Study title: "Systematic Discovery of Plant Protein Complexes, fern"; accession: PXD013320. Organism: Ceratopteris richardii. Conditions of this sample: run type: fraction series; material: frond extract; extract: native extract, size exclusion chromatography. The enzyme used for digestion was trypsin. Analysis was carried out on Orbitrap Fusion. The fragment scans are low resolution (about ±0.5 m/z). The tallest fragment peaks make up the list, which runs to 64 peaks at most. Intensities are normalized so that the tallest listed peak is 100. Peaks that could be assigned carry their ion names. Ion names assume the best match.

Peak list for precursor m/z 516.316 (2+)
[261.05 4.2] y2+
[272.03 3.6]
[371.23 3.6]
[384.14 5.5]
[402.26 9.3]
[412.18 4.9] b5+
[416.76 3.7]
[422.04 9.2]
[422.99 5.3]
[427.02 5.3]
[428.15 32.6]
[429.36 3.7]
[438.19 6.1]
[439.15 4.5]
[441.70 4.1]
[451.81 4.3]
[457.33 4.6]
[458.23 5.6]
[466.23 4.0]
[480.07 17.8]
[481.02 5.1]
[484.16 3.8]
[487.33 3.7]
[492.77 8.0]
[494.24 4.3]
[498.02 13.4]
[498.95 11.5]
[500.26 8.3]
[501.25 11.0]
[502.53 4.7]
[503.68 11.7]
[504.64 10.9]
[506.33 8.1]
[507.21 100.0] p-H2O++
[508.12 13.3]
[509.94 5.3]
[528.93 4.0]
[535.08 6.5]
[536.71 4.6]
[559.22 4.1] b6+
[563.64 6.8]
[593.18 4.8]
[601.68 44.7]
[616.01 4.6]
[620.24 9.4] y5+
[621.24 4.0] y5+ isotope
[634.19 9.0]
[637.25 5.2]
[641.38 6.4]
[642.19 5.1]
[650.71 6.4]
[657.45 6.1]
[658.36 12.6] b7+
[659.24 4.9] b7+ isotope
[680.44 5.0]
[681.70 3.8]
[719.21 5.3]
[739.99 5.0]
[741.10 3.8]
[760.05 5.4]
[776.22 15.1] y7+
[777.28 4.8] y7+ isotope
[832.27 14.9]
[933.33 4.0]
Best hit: VGVGVFVLNK
P(correct): 99%
Molecular formula: C49H82N12O12
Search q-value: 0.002
Protein: Nudix hydrolase domain-containing protein (KP509_19G041600, A0A8T2SJM2)
Neutral mass: 1030.617 Da